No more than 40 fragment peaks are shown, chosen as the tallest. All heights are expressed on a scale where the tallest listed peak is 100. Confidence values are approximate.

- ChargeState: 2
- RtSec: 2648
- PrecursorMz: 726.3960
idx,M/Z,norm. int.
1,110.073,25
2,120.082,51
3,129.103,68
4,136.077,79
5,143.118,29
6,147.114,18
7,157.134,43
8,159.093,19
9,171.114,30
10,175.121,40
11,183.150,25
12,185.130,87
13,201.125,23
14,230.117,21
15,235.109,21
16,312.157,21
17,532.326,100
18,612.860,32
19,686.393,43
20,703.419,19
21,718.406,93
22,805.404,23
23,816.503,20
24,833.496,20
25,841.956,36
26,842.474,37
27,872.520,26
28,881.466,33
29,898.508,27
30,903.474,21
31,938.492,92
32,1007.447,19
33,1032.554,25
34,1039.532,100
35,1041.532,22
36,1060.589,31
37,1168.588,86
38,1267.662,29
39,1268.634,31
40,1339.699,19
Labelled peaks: {"175.121": "y1 +R", "532.326": "y4 +PLF", "718.406": "y5 +W", "881.466": "y6 +Y", "938.492": "y7 +G", "1039.532": "y8 +T", "1168.588": "y9 +E", "1267.662": "y10 +V", "185.130": "b2 +LA", "157.134": "a2", "143.118": "int(AV-CO)", "171.114": "int(AV)", "120.082": "Imm-F", "136.077": "Imm-Y", "159.093": "Imm-W"}
Best candidate: LAVETGYWPLFR
Reliability: very strong, 98%
Close rivals: none close
Mods: none | Elemental formula: C71H102N16O17 | Monoisotopic mass: 1450.7609 Da | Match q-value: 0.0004 | Residues whose order the peaks leave open: L1-A2, P9-F11

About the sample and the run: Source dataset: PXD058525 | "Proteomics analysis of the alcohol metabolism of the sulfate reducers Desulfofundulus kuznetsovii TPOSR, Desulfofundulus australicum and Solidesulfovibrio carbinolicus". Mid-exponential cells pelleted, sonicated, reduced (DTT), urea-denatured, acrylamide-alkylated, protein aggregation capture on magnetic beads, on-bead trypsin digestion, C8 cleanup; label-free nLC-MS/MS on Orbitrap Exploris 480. The sample: material: cells; genotype: wild type; treatment: electron donor: methanol; dose: 20 mM; medium: sulfate basal medium with cobalt and vitamin B12; time: mid-exponential phase. Protein cleavage by trypsin. Tandem mass spectra were obtained on Orbitrap Exploris 480 by means of HCD fragmentation.